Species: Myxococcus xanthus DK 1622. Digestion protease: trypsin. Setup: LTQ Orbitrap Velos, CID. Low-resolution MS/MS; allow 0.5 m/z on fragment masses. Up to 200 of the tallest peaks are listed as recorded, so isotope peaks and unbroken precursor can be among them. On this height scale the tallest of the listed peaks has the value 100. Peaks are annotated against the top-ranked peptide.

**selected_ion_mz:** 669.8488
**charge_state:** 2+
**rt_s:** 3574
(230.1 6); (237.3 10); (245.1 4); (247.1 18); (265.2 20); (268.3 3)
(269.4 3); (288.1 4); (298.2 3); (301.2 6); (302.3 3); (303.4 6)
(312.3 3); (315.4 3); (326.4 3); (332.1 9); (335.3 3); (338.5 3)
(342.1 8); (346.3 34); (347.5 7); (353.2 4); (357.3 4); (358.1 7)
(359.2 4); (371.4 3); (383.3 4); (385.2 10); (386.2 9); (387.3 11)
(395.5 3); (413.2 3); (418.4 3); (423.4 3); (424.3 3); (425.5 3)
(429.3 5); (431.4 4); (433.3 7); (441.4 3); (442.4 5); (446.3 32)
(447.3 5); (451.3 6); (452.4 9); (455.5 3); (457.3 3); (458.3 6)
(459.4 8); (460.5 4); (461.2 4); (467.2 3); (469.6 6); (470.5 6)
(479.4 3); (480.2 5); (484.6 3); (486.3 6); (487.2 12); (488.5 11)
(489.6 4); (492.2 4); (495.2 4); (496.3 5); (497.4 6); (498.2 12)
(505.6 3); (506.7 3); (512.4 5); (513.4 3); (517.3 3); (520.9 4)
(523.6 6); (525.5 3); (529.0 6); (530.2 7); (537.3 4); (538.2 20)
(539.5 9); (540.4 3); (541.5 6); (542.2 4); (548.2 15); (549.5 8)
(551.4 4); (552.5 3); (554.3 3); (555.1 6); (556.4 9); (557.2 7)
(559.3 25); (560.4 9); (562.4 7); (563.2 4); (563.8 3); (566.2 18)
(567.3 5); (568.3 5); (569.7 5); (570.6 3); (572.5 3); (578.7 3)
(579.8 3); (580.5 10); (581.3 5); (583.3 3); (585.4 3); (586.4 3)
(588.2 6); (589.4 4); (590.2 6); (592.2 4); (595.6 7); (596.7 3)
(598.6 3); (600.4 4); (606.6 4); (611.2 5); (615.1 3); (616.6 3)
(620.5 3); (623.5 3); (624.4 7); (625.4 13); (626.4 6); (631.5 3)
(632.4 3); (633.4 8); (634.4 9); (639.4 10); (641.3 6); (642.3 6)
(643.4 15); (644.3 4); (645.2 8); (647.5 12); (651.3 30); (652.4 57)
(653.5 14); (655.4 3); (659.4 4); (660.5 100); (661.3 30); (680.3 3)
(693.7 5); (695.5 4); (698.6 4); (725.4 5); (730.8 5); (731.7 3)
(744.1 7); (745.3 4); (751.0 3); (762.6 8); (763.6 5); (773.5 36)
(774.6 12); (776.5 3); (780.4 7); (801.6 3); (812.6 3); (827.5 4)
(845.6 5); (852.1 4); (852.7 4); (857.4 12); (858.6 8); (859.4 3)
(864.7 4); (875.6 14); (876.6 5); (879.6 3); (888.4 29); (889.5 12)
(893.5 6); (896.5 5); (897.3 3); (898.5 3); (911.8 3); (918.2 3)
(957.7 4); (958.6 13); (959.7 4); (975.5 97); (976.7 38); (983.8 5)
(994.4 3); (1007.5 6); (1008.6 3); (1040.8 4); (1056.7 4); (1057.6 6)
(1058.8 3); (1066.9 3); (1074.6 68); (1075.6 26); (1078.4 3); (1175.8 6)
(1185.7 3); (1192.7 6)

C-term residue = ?
Residue: lysine (K).

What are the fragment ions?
{"332.1": "y3", "446.3": "y4", "559.3": "y5", "660.5": "y6", "773.5": "y7", "387.3": "y7²⁺", "888.4": "y8", "975.5": "y9", "488.5": "y9²⁺", "1074.6": "y10", "265.2": "b2", "451.3": "b4", "566.2": "b5", "780.4": "b7", "893.5": "b8", "1007.5": "b9", "1192.7": "b11", "643.4": "y6-NH3", "247.1": "b2-H2O", "346.3": "b3-H2O", "548.2": "b5-H2O", "237.3": "a2", "538.2": "a5 or y10²⁺", "447.3": "y4 isotope", "560.4": "y5 isotope", "567.3": "b5 isotope", "644.3": "y6-NH3 isotope", "774.6": "y7 isotope", "889.5": "y8 isotope", "976.7": "y9 isotope", "1008.6": "b9 isotope", "1075.6": "y10 isotope"}

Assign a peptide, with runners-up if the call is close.
YTVSDITINGQK
Match probability: 0.99

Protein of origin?
Uncharacterized protein (MXAN_2365, Q1D9T8), residues 377 to 388.